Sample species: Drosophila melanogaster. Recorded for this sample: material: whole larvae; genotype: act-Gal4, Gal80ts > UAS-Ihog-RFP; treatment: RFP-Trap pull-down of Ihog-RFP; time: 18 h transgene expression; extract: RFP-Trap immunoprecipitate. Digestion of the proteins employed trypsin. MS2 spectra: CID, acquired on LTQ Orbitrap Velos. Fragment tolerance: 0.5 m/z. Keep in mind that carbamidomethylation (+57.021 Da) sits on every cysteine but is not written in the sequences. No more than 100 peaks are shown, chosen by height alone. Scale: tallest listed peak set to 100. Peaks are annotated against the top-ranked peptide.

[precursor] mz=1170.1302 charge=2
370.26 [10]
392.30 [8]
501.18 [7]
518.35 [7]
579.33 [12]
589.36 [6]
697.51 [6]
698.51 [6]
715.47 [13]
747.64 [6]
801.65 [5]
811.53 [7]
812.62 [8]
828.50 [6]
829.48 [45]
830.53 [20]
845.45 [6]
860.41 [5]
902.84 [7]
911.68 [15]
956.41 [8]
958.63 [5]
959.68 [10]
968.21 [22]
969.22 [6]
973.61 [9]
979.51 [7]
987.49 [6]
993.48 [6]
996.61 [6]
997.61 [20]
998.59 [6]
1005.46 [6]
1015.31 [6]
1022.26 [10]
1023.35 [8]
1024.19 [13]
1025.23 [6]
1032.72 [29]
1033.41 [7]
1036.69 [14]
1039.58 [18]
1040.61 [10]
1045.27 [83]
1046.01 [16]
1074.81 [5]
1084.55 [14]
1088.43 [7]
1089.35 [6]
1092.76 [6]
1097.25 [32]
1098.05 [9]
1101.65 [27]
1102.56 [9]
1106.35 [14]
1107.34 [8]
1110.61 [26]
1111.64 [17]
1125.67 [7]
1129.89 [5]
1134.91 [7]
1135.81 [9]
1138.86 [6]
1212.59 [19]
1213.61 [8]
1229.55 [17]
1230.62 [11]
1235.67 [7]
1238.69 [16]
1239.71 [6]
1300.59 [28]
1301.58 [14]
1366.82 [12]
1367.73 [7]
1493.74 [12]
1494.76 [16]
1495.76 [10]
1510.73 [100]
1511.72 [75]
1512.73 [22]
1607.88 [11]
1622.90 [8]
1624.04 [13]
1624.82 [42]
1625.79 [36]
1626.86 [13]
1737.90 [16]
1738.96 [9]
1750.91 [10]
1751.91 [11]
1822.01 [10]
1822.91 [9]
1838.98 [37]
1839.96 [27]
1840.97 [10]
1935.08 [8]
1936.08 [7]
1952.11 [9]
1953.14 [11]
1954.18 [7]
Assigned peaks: y(4) (518.35); y(5) +A (589.36); y(7) +QQ (845.45); y(8) +Q (973.61); y(10) +QQ (1229.55); y(11) +A (1300.59); y(13) +PL (1510.73); y(14) +N (1624.82); y(15) +L (1737.90); y(16) +T (1838.98); y(17) +I (1952.11); y(18)++ +H (1045.27); b(6) (715.47); b(7) +N (829.48); b(9) +PL (1039.58); b(10) +A (1110.61); b(11) +Q (1238.69); b(12) +Q (1366.82); b(13) +Q (1494.76); b(14) +Q (1622.90); b(15) +Q (1750.91); b(16) +A (1822.01); b(17) +L (1935.08); b(18)++ +E (1032.72); b(19)++ +E (1097.25); y(7)-NH3 (828.50); y(8)-NH3 (956.41); y(9)-NH3 (1084.55); y(10)-NH3 (1212.59); y(13)-NH3 (1493.74); y(14)-NH3 (1607.88); y(15)-H2O++ (860.41); b(3)-H2O (370.26); b(6)-H2O (697.51); b(7)-H2O (811.53); y(9) or y(19)++ (1101.65); b(7) isotope (830.53); b(9) isotope (1040.61); b(10) isotope (1111.64); y(10)-NH3 isotope (1213.61); y(10) isotope (1230.62); b(11) isotope (1239.71); y(11) isotope (1301.58); b(12) isotope (1367.73); b(13) isotope (1495.76); y(13) isotope (1511.72); y(14) isotope (1625.79); y(15) isotope (1738.96); b(15) isotope (1751.91); b(16) isotope (1822.91); y(16) isotope (1839.96); b(17) isotope (1936.08); y(17) isotope (1953.14)
Sequences that fit:
- HIHITLNPLAQQQQQALEEK (99%)
Mods: none
Molecular formula: C102H167N31O32
Precursor mass error: +2.8 ppm
Matched intensity: 71%
Backbone bonds with an ion: 17 of 19
Protein: Interference hedgehog (ihog, Q9VM64)
Position in protein: 771-790
Taxon: Drosophila melanogaster
Precursor neutral mass: 2338.246 Da
Residues the ladder does not order: H1-I2, P8-L9